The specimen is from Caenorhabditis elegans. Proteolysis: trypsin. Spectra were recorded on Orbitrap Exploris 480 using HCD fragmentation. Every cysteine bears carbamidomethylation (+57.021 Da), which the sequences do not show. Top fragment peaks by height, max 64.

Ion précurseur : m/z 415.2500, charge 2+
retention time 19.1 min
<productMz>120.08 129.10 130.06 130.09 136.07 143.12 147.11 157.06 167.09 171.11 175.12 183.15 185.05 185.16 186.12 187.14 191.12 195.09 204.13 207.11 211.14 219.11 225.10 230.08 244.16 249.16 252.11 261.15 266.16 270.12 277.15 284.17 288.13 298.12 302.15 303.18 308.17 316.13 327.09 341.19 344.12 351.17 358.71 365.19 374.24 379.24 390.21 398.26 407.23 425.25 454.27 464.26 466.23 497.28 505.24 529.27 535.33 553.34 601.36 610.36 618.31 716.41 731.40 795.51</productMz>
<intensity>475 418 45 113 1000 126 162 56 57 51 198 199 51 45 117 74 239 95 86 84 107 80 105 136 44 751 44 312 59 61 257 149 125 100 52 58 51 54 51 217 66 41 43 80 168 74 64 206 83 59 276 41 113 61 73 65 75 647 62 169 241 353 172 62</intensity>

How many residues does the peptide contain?
7 residues.

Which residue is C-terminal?
Lysine, symbol K.

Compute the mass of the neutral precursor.
The calculation (m/z − 1.00728) × 2 returns 828.485 Da.

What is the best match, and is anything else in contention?
LYVIGHK (confidence 99%)

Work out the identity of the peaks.
129.10  y(1)-H2O
130.09  y(1)-NH3
136.07  imm Y
143.12  int(IG-CO)
147.11  y(1)
167.09  int(GH-CO)
171.11  int(IG)
195.09  int(GH)
249.16  a(2)
266.16  y(2)-H2O
277.15  b(2)
284.17  y(2)
308.17  int(IGH)
341.19  y(3)
358.71  y(6)++
407.23  int(VIGH)
454.27  y(4)
553.34  y(5)
716.41  y(6)

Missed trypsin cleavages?
Zero.

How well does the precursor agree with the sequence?
The error is -0.4 ppm, given a calculated m/z of 415.2502.

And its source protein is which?
F-box domain-containing protein (fbxc-50, O16541), residues 161 to 167.

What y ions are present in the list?
y1, y2, y3, y4, y5 and y6.